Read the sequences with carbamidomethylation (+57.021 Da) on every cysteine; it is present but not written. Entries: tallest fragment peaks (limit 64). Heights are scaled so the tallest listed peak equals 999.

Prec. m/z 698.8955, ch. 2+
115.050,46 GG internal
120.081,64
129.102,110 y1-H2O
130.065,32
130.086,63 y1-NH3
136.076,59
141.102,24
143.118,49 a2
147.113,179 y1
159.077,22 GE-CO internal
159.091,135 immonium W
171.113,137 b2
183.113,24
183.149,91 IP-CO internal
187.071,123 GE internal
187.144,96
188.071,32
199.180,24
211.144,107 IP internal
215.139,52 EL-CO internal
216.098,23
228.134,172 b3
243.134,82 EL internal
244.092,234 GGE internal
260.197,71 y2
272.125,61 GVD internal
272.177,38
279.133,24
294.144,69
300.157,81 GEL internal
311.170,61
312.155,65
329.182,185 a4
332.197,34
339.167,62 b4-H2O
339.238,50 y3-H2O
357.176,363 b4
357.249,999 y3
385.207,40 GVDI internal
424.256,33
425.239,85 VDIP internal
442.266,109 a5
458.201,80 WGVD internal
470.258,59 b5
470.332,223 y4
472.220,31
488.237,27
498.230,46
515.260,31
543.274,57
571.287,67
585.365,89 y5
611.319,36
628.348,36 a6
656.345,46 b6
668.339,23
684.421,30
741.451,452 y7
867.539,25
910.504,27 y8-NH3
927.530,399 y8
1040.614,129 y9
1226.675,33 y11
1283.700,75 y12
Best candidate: LGGELWGVDIPLK (confident, 99%)
PTMs: none
Precursor error: +0.2 ppm
Intensity explained: 83%
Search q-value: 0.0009
From protein: Piwi-like protein 2 (Piwil2, Q8CDG1)
Precursor neutral mass: 1395.776 Da

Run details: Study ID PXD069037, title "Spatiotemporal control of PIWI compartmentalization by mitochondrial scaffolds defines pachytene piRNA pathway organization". Material from Mus musculus was analysed. The study asks how the mitochondrial scaffold protein ASZ1 organises pachytene piRNA biogenesis. ASZ1 was immunoprecipitated from adult wild-type mouse testes, with rabbit IgG as the control, and co-purifying proteins were identified by mass spectrometry. Protease used: trypsin. Instrument of acquisition: Q Exactive. Multiply charged fragments may be listed at their singly charged m/z, since the data were charge-deconvoluted.